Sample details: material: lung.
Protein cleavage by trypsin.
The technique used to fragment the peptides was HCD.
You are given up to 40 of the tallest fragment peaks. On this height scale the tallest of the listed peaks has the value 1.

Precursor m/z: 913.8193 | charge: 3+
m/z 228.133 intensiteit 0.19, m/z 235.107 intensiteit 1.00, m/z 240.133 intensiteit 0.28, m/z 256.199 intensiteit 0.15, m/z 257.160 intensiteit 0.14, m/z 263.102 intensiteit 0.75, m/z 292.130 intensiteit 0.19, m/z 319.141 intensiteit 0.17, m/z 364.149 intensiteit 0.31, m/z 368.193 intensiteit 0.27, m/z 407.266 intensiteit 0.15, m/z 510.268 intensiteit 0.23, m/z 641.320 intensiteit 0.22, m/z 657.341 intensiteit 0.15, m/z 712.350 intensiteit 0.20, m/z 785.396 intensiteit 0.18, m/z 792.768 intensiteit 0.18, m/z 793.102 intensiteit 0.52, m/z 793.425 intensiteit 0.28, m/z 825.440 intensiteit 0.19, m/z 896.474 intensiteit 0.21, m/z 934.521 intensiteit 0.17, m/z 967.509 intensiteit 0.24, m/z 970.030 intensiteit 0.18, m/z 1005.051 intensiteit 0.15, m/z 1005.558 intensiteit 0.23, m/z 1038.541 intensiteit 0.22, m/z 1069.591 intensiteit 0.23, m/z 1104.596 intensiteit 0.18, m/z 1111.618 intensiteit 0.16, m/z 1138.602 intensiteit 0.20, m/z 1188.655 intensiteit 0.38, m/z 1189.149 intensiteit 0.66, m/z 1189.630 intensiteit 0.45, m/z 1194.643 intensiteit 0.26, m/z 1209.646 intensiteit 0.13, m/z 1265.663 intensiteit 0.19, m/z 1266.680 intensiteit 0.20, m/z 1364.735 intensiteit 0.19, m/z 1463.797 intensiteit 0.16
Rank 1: DFTPAAQAAFQKVVAGVAAALAH(cam)KYH - 65%; else DFTPAAQAAFQKVVAGVAAALAHK(cam)YH - 5%
These differ only in where the modification sits.
Peak identities for the leading candidate: a2 235.107, b2 263.102, y23++ 13C 1189.149, y23++ 1188.655, b3 364.149, PAA internal 240.133, PAAQ internal 368.193, y11 1194.643, y8 967.509, b21-H2O++ 1005.558, PAAQAA internal 510.268, y4 641.320, y9 1038.541, y7 896.474, y5 712.350, b23-NH3++ 1138.602, y6 825.440, VAG internal 228.133, y12 1265.663, y13 1364.735, y21++ 1104.596, y23+++ 792.768, y2 319.141, y14 1463.797, y19++ 1005.051, QK internal 257.160